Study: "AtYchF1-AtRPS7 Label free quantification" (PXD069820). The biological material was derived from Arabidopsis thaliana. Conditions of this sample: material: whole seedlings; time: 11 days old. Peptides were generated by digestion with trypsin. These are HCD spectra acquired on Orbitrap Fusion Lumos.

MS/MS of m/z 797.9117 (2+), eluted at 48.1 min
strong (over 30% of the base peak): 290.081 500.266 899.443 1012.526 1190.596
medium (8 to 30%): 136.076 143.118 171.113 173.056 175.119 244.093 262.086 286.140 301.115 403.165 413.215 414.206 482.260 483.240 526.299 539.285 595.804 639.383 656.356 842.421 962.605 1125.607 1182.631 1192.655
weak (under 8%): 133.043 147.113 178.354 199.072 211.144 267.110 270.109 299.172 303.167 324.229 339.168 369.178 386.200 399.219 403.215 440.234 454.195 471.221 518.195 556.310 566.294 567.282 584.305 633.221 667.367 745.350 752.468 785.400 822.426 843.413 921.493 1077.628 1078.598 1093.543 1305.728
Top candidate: C(+57.02)ELDDPLILIHEK
ID confidence: confident
Mass error: +1.0 ppm
Explained intensity: 20%
Bonds covered: 9 of 12
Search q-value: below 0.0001
Identified fragments: y1+ +K at 147.11, y3+ +HE at 413.22, y4+ +I at 526.30, y5+ +L at 639.38, y6+ +I at 752.47, y8+ +PL at 962.61, y9+ +D at 1077.63, y10+ +D at 1192.66, b2+ +C(+57.02)E at 290.08, b3+ +L at 403.17, b4+ +D at 518.20, b5+ +D at 633.22, a1+ at 133.04, a2+ at 262.09, internal PLI at 324.23
Probable co-eluting peptide: GLDQGILGGEGVPPMR [z=2] - b2+ at 171.11, y1+ at 175.12, b3+ at 286.14, y3+ at 403.22, b5+ at 471.22, y4+ at 500.27, b6+ at 584.31, y6+ at 656.36, y7+ at 785.40, y8+ at 842.42, y9+ at 899.44, y10+ at 1012.53, y11+ at 1125.61, y12+ at 1182.63